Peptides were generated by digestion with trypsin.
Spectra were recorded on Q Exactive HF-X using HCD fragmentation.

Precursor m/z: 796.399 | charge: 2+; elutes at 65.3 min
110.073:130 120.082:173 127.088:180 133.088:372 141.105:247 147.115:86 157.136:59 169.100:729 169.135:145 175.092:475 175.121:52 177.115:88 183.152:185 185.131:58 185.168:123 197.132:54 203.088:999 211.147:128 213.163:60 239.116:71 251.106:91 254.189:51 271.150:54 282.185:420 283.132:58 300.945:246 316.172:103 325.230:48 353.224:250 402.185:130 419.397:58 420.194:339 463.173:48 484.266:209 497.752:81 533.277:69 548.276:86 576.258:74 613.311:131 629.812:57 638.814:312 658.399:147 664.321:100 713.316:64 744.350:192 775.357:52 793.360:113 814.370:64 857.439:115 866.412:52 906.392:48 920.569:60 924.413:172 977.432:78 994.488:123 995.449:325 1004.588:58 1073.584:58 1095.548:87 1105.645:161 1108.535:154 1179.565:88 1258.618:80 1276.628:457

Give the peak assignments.
283.13 is y2, 420.19 is y3, 533.28 is y4, 664.32 is y5, 793.36 is y6, 924.41 is y7, 995.45 is y8, 1108.54 is y9, 1179.57 is y10, 1276.63 is y11, 638.81 is y11^2, 203.09 is b2, 316.17 is b3, 484.27 is b5, 402.19 is y3-H2O, 775.36 is y6-H2O, 906.39 is y7-H2O, 977.43 is y8-H2O, 1258.62 is y11-H2O, 629.81 is y11-H2O^2, 175.09 is a2, 141.11 is int PA-CO, 157.14 is int AI-CO, 169.10 is int PA, 183.15 is int IP-CO, 185.13 is int AI, 211.15 is int IP, 239.12 is int HT, 282.19 is int IPA, 353.22 is int PAIA, 463.17 is int AMEM, 613.31 is int PAIAME, 110.07 is H immonium

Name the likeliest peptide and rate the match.
AMIPAIAMEMIHTY [confident, 99%]

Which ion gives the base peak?
The peak at m/z 203.088 is the ion b2, which here means the first 2 residues (AM), charge 1+.

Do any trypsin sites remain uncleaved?
It has none.

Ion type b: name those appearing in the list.
b2, b3 and b5.